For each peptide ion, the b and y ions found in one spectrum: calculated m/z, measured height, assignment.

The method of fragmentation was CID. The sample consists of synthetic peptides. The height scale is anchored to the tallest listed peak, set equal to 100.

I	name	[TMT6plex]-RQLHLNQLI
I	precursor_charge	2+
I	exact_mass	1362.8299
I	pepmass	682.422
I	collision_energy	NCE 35
m/z	Relative intensity	Ion
369.22	3.0	y(6)++
382.74	7.0	b(4)++
386.27	3.0	b(1)
425.76	3.0	y(7)++
439.28	5.0	b(5)++
487.29	6.0	y(4)
496.30	16.0	b(6)++
514.33	2.0	b(2)
560.33	79.0	b(7)++
600.37	3.0	y(5)
616.87	100.0	b(8)++
627.41	10.0	b(3)
737.43	7.0	y(6)
764.47	12.0	b(4)
850.51	3.0	y(7)
877.56	10.0	b(5)
991.60	5.0	b(6)
//

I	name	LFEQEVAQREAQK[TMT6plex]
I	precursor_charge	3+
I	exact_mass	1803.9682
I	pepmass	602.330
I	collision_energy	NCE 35
m/z	Relative intensity	Ion
261.16	9.0	b(2)
288.19	1.0	y(3)++
376.28	19.0	y(1)
390.20	6.0	b(3)
430.76	20.0	y(5)++
494.79	23.0	y(6)++
504.33	30.0	y(2)
518.26	5.0	b(4)
530.31	68.0	y(7)++
551.29	10.0	b(9)++
575.37	16.0	y(3)
579.84	60.0	y(8)++
615.81	14.0	b(10)++
644.36	36.0	y(9)++
647.30	8.0	b(5)
651.33	25.0	b(11)++
704.41	7.0	y(4)
708.39	44.0	y(10)++
715.36	14.0	b(12)++
746.37	12.0	b(6)
772.92	100.0	y(11)++
817.41	10.0	b(7)
846.45	8.0	y(12)++
860.52	1.0	y(5)
945.47	5.0	b(8)
//

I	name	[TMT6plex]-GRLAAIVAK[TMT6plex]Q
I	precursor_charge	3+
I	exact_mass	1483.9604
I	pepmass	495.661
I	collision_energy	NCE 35
m/z	Relative intensity	Ion
147.08	5.4	y(1)
222.15	16.1	b(2)++
278.69	3.6	b(3)++
287.19	3.6	b(1)
288.19	1.8	y(3)++
314.21	14.3	b(4)++
337.72	3.6	y(4)++
349.73	37.5	b(5)++
394.27	3.6	y(5)++
406.27	75.0	b(6)++
429.78	23.2	y(6)++
443.29	7.1	b(2)
455.81	78.6	b(7)++
465.30	5.4	y(7)++
504.33	46.4	y(2)
556.38	3.6	b(3)
575.37	100.0	y(3)
599.90	5.4	y(9)++
627.41	5.4	b(4)
669.95	46.4	b(9)++
674.44	53.6	y(4)
698.45	12.5	b(5)
787.52	12.5	y(5)
811.54	23.2	b(6)
858.56	5.4	y(6)
910.60	8.9	b(7)
929.60	1.8	y(7)
981.64	7.1	b(8)
1042.68	1.8	y(8)
//

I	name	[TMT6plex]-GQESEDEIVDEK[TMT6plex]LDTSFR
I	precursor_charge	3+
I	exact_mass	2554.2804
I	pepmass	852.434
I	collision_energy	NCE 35
m/z	Relative intensity	Ion
287.19	2.0	b(1)
409.22	1.0	y(3)
415.25	3.0	b(2)
510.27	44.0	y(4)
544.29	8.0	b(3)
548.32	9.0	y(7)++
612.84	51.0	y(8)++
625.29	3.0	y(5)
631.32	3.0	b(4)
670.36	7.0	y(9)++
719.89	2.0	y(10)++
738.38	4.0	y(6)
760.37	7.0	b(5)
776.43	12.0	y(11)++
840.95	16.0	y(12)++
875.39	28.0	b(6)
898.47	5.0	y(13)++
909.46	11.0	b(12)++
962.99	1.0	y(14)++
966.00	6.0	b(13)++
1004.44	13.0	b(7)
1006.50	10.0	y(15)++
1023.52	100.0	b(14)++
1071.03	3.0	y(16)++
1074.04	6.0	b(15)++
1095.64	4.0	y(7)
1117.52	9.0	b(8)
1191.09	12.0	b(17)++
1216.59	4.0	b(9)
1224.68	3.0	y(8)
1331.62	18.0	b(10)
1339.71	3.0	y(9)
1438.77	2.0	y(10)
1460.66	2.0	b(11)
//

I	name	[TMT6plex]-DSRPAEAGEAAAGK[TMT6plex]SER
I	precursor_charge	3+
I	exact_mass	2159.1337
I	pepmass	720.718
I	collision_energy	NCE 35
m/z	Relative intensity	Ion
345.20	41.7	b(1)
438.76	8.3	y(6)++
443.24	12.5	b(6)++
474.28	20.8	y(7)++
478.75	8.3	b(7)++
507.26	8.3	b(8)++
509.80	41.7	y(8)++
571.79	29.2	b(9)++
574.32	8.3	y(9)++
588.33	16.7	b(3)
602.83	12.5	y(10)++
607.30	33.3	b(10)++
638.35	58.3	y(11)++
642.82	29.2	b(11)++
678.34	79.1	b(12)++
685.38	41.7	b(4)
702.87	100.0	y(12)++
706.85	41.7	b(13)++
738.39	8.3	y(13)++
756.42	8.3	b(5)
786.91	70.9	y(14)++
805.47	8.3	y(5)
864.96	8.3	y(15)++
876.51	8.3	y(6)
885.46	16.7	b(6)
908.48	91.7	y(16)++
929.00	4.2	b(15)++
947.55	8.3	y(7)
956.50	8.3	b(7)
993.52	87.5	b(16)++
1013.52	4.2	b(8)
1018.58	8.3	y(8)
1142.56	12.5	b(9)
1284.64	12.5	b(11)
//

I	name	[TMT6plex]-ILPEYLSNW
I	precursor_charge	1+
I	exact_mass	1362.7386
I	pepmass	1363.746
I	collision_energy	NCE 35
m/z	Relative intensity	Ion
456.34	50.0	b(2)
553.39	2.0	b(3)
682.43	53.0	b(4)
845.50	79.0	b(5)
908.41	42.0	y(7)
958.58	100.0	b(6)
1021.50	35.0	y(8)
1045.61	54.0	b(7)
1159.66	86.0	b(8)
//

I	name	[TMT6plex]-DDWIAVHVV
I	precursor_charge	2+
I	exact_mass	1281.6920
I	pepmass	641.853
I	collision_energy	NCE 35
m/z	Relative intensity	Ion
345.20	3.0	b(1)
354.21	6.0	y(3)
460.22	5.0	b(2)
524.32	2.0	y(5)
533.78	100.0	b(7)++
583.31	64.0	b(8)++
759.39	4.0	b(4)
823.48	2.0	y(7)
830.42	12.0	b(5)
929.49	37.0	b(6)
1066.55	1.0	b(7)
//

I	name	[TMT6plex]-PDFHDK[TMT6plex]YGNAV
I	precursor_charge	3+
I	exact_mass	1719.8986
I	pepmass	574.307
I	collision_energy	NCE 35
m/z	Relative intensity	Ion
363.69	8.1	b(4)++
421.21	18.9	b(5)++
442.25	100.0	b(2)
523.25	8.1	y(5)
566.80	2.7	y(8)++
589.32	10.8	b(3)
599.83	40.5	b(6)++
640.34	100.0	y(9)++
681.37	18.9	b(7)++
709.88	13.5	b(8)++
726.38	5.4	b(4)
766.90	16.2	b(9)++
802.42	8.1	b(10)++
841.40	2.7	b(5)
880.51	8.1	y(6)
995.54	8.1	y(7)
//

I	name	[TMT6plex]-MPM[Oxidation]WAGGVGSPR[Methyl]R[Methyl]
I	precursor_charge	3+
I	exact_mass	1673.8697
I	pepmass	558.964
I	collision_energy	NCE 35
m/z	Relative intensity	Ion
361.21	50.0	b(1)
605.30	50.0	b(3)
657.84	100.0	y(12)++
//

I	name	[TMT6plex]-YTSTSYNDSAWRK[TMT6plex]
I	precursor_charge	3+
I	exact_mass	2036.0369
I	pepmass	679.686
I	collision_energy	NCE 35
m/z	Relative intensity	Ion
359.73	2.0	y(3)++
376.28	11.0	y(1)
393.23	6.0	b(1)
395.25	2.0	y(4)++
438.77	100.0	y(5)++
494.28	3.0	b(2)
496.28	3.0	y(6)++
532.38	4.0	y(2)
553.30	2.0	y(7)++
581.31	5.0	b(3)
634.83	3.0	y(8)++
718.46	2.0	y(3)
728.87	4.0	y(10)++
769.39	5.0	b(5)
772.39	11.0	y(11)++
789.49	2.0	y(4)
822.91	25.0	y(12)++
831.39	6.0	b(12)++
876.53	3.0	y(5)
932.46	9.0	b(6)
991.55	1.0	y(6)
1046.50	2.0	b(7)
1161.53	26.0	b(8)
1319.60	1.0	b(10)
//

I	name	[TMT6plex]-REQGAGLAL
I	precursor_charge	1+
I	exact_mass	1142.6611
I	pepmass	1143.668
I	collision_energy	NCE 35
m/z	Relative intensity	Ion
386.27	28.4	b(1)
515.31	25.7	b(2)
629.36	1.4	y(7)
643.37	20.3	b(3)
700.39	14.9	b(4)
758.40	2.7	y(8)
771.43	18.9	b(5)
828.45	27.0	b(6)
941.54	44.6	b(7)
1012.57	100.0	b(8)
//

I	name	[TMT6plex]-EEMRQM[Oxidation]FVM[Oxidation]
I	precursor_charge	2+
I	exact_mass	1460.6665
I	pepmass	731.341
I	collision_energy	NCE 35
m/z	Relative intensity	Ion
265.12	2.0	y(2)
359.21	9.0	b(1)
388.20	1.0	b(4)++
412.19	2.0	y(3)
452.23	4.0	b(5)++
487.72	3.0	y(7)++
488.26	28.0	b(2)
525.75	9.0	b(6)++
599.28	17.0	b(7)++
619.30	4.0	b(3)
648.82	100.0	b(8)++
687.28	4.0	y(5)
775.40	10.0	b(4)
843.39	4.0	y(6)
903.46	4.0	b(5)
974.43	14.0	y(7)
1050.49	2.0	b(6)
1103.47	6.0	y(8)
1197.56	3.0	b(7)
1296.63	10.0	b(8)
//

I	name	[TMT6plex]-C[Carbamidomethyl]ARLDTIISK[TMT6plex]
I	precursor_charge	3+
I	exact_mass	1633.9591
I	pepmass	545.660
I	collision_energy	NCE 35
m/z	Relative intensity	Ion
309.17	4.0	b(3)++
376.28	4.0	y(1)
390.20	1.0	b(1)
423.23	100.0	b(5)++
461.24	1.0	b(2)
463.31	15.0	y(2)
473.75	6.0	b(6)++
509.82	2.0	y(7)++
530.29	12.0	b(7)++
576.39	11.0	y(3)
586.84	7.0	b(8)++
587.87	1.0	y(8)++
617.34	1.0	b(3)
623.39	2.0	y(9)++
630.35	2.0	b(9)++
689.48	8.0	y(4)
730.42	3.0	b(4)
790.52	31.0	y(5)
//